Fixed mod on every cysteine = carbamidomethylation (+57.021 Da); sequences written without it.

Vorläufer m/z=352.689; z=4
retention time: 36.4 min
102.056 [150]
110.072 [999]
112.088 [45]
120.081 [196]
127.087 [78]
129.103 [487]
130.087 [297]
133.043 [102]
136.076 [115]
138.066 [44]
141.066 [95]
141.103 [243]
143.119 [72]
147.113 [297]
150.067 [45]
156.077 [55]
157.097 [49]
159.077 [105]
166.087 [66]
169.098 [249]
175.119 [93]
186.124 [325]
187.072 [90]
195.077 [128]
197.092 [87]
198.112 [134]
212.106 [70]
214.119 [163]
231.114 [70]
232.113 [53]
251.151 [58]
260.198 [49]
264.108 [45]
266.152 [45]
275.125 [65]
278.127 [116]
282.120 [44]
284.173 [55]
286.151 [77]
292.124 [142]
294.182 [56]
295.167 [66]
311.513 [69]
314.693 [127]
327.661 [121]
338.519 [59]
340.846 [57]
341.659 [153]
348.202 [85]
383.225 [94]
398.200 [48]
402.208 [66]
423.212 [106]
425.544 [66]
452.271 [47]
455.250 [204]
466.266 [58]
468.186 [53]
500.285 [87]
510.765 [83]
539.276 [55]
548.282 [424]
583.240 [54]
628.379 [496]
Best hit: VNVGEGSHPERVK
Estimated confidence: very strong
Chemical formula: C59H98N20O20 | Calculated monoisotopic mass: 1406.7266 Da | Matched intensity: 56% | Bond coverage: 6 of 12 | Source protein: Filamin-C (FLNC, Q14315) | Location: 756-768 | Species: Homo sapiens | Precursor neutral mass: 1406.727 Da | Stretches of unproven order: V1-N2, G4-E5, G6-S7, P9-V12
Peak labels:
ion	m/z
Imm-H	110.07
y_5	628.38
y_1-H2O	129.10
y_10(2+)	548.28
a_2	186.12
y_1	147.11
y_1-NH3	130.09
y_8(2+)	455.25
b_2	214.12
Imm-E	102.06
y_5(2+)	314.69
GE-CO internal	159.08
y_6(2+)	383.23
GE internal	187.07
b_2-NH3	197.09
y_9-H2O(2+)	510.77
ER internal	286.15
y_10-H2O(2+)	539.28
VG internal	157.10
GSH-H2O internal	264.11
Imm-R-NH3	112.09
GSH internal	282.12

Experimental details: The sample material stems from Homo sapiens. The sample: material: cells; extract: HLA class I bound peptides (immunoprecipitation); fraction: SCX fraction 3. Fragmentation | HCD.